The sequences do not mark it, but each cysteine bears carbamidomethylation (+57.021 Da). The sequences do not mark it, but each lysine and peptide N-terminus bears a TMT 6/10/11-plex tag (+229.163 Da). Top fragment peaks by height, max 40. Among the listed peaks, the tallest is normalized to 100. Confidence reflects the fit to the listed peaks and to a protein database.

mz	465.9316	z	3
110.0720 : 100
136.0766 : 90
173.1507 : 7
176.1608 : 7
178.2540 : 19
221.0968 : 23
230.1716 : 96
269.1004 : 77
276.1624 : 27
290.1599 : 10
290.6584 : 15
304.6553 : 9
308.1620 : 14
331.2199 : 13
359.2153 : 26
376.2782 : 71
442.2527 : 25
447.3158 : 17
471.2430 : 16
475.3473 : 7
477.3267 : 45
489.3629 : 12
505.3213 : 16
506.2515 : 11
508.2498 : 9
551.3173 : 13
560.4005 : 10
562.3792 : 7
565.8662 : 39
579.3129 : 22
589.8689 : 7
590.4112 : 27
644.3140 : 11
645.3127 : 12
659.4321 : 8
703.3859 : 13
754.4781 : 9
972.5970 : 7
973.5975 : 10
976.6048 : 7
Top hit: EM[Oxidation]HYLTK
Posterior probability: 99%
Runners-up: nothing close
Species: Desulfitobacterium hafniense | Precursor neutral mass: 1394.773 Da | Order not fixed by the main ion series: H3-Y4
What each peak is:
110.0720 : 100 immonium H
136.0766 : 90 immonium Y
173.1507 : 7 n/a
176.1608 : 7 n/a
178.2540 : 19 n/a
221.0968 : 23 n/a
230.1716 : 96 intact tag
269.1004 : 77 n/a
276.1624 : 27 n/a
290.1599 : 10 n/a
290.6584 : 15 n/a
304.6553 : 9 n/a
308.1620 : 14 n/a
331.2199 : 13 a1
359.2153 : 26 b1
376.2782 : 71 y1
442.2527 : 25 b2-CH4SO
447.3158 : 17 n/a
471.2430 : 16 n/a
475.3473 : 7 n/a
477.3267 : 45 y2
489.3629 : 12 n/a
505.3213 : 16 n/a
506.2515 : 11 b2
508.2498 : 9 n/a
551.3173 : 13 n/a
560.4005 : 10 n/a
562.3792 : 7 n/a
565.8662 : 39 n/a
579.3129 : 22 b3-CH4SO
589.8689 : 7 n/a
590.4112 : 27 y3
644.3140 : 11 n/a
645.3127 : 12 n/a
659.4321 : 8 n/a
703.3859 : 13 n/a
754.4781 : 9 n/a
972.5970 : 7 n/a
973.5975 : 10 n/a
976.6048 : 7 n/a

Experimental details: The sample originates from Desulfitobacterium hafniense DCB-2. Sample details: strain: DCB-2; material: cells; extract: OFF-Gel peptide fraction; fraction: 09. Digestion of the proteins employed trypsin. Note that the data were acquired on Orbitrap Fusion Lumos with HCD fragmentation.